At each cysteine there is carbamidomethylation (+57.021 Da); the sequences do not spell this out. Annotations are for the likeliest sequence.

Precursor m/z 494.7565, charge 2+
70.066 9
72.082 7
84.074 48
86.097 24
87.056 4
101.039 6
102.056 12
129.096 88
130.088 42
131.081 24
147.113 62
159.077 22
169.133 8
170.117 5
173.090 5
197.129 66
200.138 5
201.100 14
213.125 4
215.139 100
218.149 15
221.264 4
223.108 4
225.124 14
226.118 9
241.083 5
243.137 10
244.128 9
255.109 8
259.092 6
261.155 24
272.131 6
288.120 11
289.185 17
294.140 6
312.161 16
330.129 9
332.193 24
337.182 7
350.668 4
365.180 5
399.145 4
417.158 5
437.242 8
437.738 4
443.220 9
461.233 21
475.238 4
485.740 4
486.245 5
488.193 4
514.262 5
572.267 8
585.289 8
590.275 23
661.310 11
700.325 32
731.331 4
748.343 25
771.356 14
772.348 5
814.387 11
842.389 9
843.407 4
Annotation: 86.097 Imm-L/I; 102.056 Imm-E; 130.088 y1-NH3; 147.113 y1; 200.138 y2-H2O; 218.149 y2; 255.109 b2-NH3; 272.131 b2; 289.185 y3; 294.140 y6-NH3++; 350.668 b6++; 437.242 y8++; 485.740 parent-H2O++; 486.245 parent-NH3++; 514.262 b4; 585.289 b5; 700.325 b6; 771.356 b7; 842.389 b8
Sequences that fit:
#1 DRLEADAAK	0.99
PTMs: none; Chemical formula: C40H69N13O16; Monoisotopic mass: 987.4985 Da; Error: -0.1 ppm; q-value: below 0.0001; Measured neutral mass: 987.498 Da
Likely also present: EISAEEANK/2 at m/z 495.74, with 261.155 y2; 332.193 y3; 461.233 y4; 590.275 y5; 661.310 y6; 748.343 y7

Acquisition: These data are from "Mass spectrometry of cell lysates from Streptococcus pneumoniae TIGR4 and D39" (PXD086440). Species in the dataset: Streptococcus pneumoniae TIGR4 and Streptococcus pneumoniae D39. Protein cleavage by trypsin. Data were collected on Q Exactive HF.